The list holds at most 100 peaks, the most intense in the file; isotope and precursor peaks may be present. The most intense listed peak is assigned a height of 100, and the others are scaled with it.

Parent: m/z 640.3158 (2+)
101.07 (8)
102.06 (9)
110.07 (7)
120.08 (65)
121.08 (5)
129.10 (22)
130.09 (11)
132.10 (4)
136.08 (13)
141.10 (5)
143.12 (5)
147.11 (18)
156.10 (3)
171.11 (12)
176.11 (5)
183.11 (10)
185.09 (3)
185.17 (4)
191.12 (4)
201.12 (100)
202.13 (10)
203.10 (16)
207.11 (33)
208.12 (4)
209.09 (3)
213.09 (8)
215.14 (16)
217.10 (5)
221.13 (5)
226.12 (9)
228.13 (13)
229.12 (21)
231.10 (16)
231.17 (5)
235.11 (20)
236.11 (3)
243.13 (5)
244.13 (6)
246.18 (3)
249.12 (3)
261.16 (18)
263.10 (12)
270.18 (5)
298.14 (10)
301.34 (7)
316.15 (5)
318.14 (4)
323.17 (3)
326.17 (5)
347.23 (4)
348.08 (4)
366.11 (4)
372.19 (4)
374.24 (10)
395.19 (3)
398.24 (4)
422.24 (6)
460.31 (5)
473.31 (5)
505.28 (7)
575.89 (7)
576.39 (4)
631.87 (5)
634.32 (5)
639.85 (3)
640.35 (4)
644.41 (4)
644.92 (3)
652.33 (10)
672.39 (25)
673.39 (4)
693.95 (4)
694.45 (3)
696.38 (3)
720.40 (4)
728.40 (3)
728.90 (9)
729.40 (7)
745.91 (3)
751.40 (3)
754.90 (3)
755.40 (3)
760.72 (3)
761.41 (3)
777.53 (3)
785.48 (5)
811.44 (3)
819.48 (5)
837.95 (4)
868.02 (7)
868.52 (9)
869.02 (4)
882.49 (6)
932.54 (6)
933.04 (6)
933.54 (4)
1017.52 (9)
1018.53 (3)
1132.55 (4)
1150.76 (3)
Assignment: FDCELPDISLK
Certainty: very high, 99%
Mods: none
Theoretical neutral mass: 1278.6166 Da
Matched intensity: 30%
Backbone bonds with an ion: 8 of 10
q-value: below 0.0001
Protein match: RB1-inducible coiled-coil protein 1 (Rb1cc1, Q9ESK9)
Position in protein: 569-579
Precursor neutral mass: 1278.617 Da
Order not fixed by the main ion series: P6-D7, S9-L10
Peak labels:
E immonium: 102.06
F immonium: 120.08
F immonium iso1: 121.08
y1-H2O: 129.10
y1-NH3: 130.09
y1: 147.11
a2: 235.11
a2 iso1: 236.11
b2: 263.10
int DIS-H2O: 298.14
int DIS: 316.15
int LPD: 326.17
y3: 347.23
int DCE: 348.08
b3: 366.11
y4: 460.31
y6: 672.39
y6 iso1: 673.39
y7: 785.48
y9: 1017.52
y9 iso1: 1018.53
y10: 1132.55
Likely also present: AVVQPPQVTEVL, 2+, precursor 640.37. Ions: y1 132.10, b2 171.11, y2 231.17, b3 270.18, b4 398.24, b7 720.40, y8 882.49

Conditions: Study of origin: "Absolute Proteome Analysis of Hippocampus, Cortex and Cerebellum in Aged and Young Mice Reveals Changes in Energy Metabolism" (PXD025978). This sample is of Mus musculus origin. Recorded for this sample: strain: C57BL/10J; extract: SDS lysate, MED FASP LysC and trypsin digest. Peptides were produced with trypsin as the protease. Acquired on Q Exactive HF with HCD.